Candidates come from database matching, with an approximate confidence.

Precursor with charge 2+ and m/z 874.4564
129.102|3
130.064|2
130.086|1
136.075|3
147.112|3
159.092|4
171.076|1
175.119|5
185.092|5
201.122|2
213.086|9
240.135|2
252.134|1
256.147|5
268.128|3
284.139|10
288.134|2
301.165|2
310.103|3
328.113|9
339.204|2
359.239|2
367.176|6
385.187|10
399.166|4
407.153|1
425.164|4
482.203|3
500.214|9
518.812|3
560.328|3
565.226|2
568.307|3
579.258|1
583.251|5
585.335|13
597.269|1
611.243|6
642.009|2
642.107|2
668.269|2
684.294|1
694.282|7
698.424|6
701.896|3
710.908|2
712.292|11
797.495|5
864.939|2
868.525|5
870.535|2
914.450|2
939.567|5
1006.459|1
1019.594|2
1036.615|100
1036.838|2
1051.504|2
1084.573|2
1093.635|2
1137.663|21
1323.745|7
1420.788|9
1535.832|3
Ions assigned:
y10 1036.62
y11 1137.66
y5 585.34
b6 712.29
int. PWT 385.19
int. PW 284.14
b2 213.09
b3 328.11
y13 1420.79
int. DPWT 500.21
y12 1323.75
b6-H2O 694.28
y6 698.42
int. PWT-H2O 367.18
b5 611.24
y8 868.53
a2 185.09
y7 797.50
int. PW-CO 256.15
a5 583.25
y9 939.57
y1 175.12
b4 425.16
int. DPW 399.17
W immonium 159.09
b3-H2O 310.10
y10²⁺ 518.81
y5-NH3 568.31
y13-H2O²⁺ 701.90
y11-H2O²⁺ 560.33
y14 1535.83
int. PAAV 339.20
y3 359.24
y13²⁺ 710.91
int. PAA 240.14
int. WT 288.13
y10-NH3 1019.59
b4-H2O 407.15
int. PDPWT 597.27
Assignment: DPDPWTPAAVIPEALR (prob. 99%)
Modifications: none
Protein: procollagen-proline 3-dioxygenase (P3H3, A0A8C0TR56)
Protein positions: 427-442
Observed mass: 1746.898 Da
Residues the ladder does not order: D1-P2, P12-E13, A14-L15

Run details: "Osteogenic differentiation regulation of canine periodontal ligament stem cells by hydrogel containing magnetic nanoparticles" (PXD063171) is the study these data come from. The origin of the sample is Canis lupus lupus. The sample: material: periodontal ligament stem cells. Digested with trypsin. The mass spectrometer used for acquisition was Q Exactive.